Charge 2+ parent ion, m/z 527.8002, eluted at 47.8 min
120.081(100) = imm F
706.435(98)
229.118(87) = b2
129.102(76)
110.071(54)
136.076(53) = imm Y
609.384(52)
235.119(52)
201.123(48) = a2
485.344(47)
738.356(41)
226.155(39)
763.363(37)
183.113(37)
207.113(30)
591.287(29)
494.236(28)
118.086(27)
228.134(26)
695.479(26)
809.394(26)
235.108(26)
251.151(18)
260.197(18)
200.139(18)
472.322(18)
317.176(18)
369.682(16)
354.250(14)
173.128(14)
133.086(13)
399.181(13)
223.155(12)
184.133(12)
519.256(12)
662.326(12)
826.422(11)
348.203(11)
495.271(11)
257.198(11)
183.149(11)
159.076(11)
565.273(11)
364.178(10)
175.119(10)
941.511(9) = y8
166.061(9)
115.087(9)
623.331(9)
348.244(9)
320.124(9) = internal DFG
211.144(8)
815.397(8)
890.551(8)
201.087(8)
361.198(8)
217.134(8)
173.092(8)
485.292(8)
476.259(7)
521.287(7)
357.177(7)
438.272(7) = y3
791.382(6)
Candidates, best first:
1) IDFGLAKKY (40%)
2) LHPKM[Oxidation]RTR (10%)
Neutral mass: 1053.586 Da

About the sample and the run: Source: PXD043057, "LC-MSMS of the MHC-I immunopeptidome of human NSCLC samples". In terms of species, the sample is from Homo sapiens. The sample: material: lung tumor tissue; clinical group: non-small cell lung carcinoma; extract: MHC class I immunoprecipitation (W6/32), eluted peptides. Enzyme field: none; sample not digested. Instrument | orbitrap.